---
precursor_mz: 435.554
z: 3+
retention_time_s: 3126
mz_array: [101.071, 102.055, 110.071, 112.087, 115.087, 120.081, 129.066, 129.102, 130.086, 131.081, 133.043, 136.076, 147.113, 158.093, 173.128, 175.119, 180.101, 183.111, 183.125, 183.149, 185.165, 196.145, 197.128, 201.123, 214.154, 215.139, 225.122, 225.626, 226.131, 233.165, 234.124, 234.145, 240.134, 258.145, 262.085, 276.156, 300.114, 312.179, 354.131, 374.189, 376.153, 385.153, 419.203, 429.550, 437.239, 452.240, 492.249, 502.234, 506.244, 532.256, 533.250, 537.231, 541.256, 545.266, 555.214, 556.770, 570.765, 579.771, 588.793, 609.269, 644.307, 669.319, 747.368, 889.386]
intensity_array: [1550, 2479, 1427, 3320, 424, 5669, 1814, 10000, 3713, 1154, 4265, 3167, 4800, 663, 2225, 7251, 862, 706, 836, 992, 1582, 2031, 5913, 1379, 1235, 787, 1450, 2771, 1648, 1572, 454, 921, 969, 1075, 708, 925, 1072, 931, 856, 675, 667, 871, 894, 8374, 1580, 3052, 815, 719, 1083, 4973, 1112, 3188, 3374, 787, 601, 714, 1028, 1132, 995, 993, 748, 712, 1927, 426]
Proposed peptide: QLC[Carbamidomethyl]RPLTC[Carbamidomethyl]EK
ID confidence: high
Mods: carbamidomethylation on C3 and carbamidomethylation on C8; Monoisotopic mass: 1303.6377 Da; Bonds covered: 7 of 9; Protein: Nucleolar protein 14 (NOP14, P78316); Location: 748-757
Labelled peaks:
- 101.071: a1
- 102.055: immonium E
- 112.087: immonium R-NH3
- 129.102: y1-H2O
- 130.086: y1-NH3
- 133.043: immonium C(cam)
- 147.113: y1
- 214.154: a2
- 225.122: b2-NH3
- 258.145: y2-H2O
- 276.156: y2
- 374.189: y6(2+)
- 385.153: b3-NH3
- 429.550: precursor-H2O(3+)
- 452.240: y7(2+)
- 506.244: b8-H2O(2+)
- 532.256: y8(2+)
- 537.231: y4
- 541.256: b4-NH3
- 570.765: b9-H2O(2+)
- 579.771: b9(2+)
- 588.793: y9(2+)
- 747.368: y6

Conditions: This one is from Homo sapiens. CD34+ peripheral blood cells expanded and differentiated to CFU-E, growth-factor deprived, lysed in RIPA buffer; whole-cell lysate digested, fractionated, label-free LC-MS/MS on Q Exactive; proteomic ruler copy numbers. The sample: strain: primary erythroid progenitor (CFU-E) cells; material: whole cell lysate; clinical group: healthy donor; treatment: unstimulated, growth factor deprived; method: label-free LC-MS/MS, Q Exactive. Digested with trypsin. Fragmented by HCD.